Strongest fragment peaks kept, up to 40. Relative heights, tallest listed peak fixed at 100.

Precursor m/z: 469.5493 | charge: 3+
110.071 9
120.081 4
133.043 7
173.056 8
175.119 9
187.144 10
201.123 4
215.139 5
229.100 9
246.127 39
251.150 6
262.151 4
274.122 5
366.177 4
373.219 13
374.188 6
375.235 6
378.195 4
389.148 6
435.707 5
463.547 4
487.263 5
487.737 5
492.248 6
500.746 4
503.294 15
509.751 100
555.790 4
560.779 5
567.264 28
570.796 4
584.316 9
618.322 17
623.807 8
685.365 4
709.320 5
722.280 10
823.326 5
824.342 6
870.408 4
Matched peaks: 175.12: y1+ +R, 373.22: y3+ +PT, 487.26: y4+ +N, 584.32: y5+ +P, 685.37: y6+ +T, 509.75: y9++ +PVD(na), 567.26: y10++ +D, 623.81: y11++ +L, 274.12: b2+ +C(cam)L, 389.15: b3+ +D, 722.28: b6+ +PVD(na), 823.33: b7+ +T, 500.75: y9-H2O++, 133.04: a1+, 246.13: a2+, 463.55: prec-H2O+++
Putative IDs: {"C(cam)LDPVDTPNPTR with a sodium ion in place of a proton (+21.982 Da); the site is not settled": "90%"}
Observed mass: 1405.626 Da

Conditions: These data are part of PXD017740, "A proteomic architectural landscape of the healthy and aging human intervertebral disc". This one is from Homo sapiens. Pulverised disc tissue extracted with 4M GuHCl, ethanol precipitated, reduced/alkylated, trypsin/LysC digested, high-pH reversed-phase fractionated into 4 fractions; nanoLC C18 50 cm, Orbitrap Fusion Lumos, positive DDA, HCD, label-free MaxQuant LFQ. Proteins were subjected to digestion with trypsin. Instrument: Orbitrap Fusion Lumos (fragmentation by HCD).